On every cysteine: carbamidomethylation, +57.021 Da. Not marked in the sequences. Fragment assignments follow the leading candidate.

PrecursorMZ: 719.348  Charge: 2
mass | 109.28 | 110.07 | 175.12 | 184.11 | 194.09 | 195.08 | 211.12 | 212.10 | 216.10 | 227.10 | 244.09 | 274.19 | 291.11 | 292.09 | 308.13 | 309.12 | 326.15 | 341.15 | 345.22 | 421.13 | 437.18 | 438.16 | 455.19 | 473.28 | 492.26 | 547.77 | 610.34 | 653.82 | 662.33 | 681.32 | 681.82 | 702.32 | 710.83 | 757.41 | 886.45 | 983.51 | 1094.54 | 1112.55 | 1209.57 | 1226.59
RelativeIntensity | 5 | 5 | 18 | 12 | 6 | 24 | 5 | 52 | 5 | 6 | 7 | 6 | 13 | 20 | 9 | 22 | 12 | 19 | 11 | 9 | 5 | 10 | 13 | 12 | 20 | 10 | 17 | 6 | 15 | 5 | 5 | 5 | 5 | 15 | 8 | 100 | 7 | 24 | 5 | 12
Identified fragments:
- y_1, 175.12
- y_2, 274.19
- y_3, 345.22
- y_4, 473.28
- y_5, 610.34
- y_6, 757.41
- y_7, 886.45
- y_8, 983.51
- y_8²⁺, 492.26
- y_9, 1112.55
- y_10, 1226.59
- y_11²⁺, 662.33
- b_2, 212.10
- b_3, 326.15
- b_4, 455.19
- y_9-H2O, 1094.54
- y_9-H2O²⁺, 547.77
- y_10-NH3, 1209.57
- y_11-NH3²⁺, 653.82
- b_2-H2O, 194.09
- b_2-NH3, 195.08
- b_3-H2O, 308.13
- b_3-NH3, 309.12
- b_4-H2O, 437.18
- b_4-NH3, 438.16
- a_2, 184.11
- precursor-NH3²⁺, 710.83
- internal-NE-CO, 216.10
- internal-EP, 227.10
- internal-NE, 244.09
- internal-PNE, 341.15
- imm H, 110.07
Best match: NPNEPEFHQAVR (confidence 99%)
Modifications: none | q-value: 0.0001 | Protein: Glutamate dehydrogenase (Cthe_0374, A3DCD3) | Residues: 15-26 | Residues whose order the peaks leave open: none

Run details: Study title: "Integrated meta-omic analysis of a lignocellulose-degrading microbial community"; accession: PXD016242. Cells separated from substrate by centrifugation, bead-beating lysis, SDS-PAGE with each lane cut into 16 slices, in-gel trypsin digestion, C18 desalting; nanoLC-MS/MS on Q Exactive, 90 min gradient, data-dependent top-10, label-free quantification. The sample: organism: SEM1b microbial consortium (Ruminiclostridium thermocellum, Coprothermobacter proteolyticus, Methanothermobacter thermautotrophicus and others); material: cells from culture; medium: spruce cellulose medium; time: 23 h. enzyme=trypsin. Spectra from Q Exactive, fragmentation method HCD.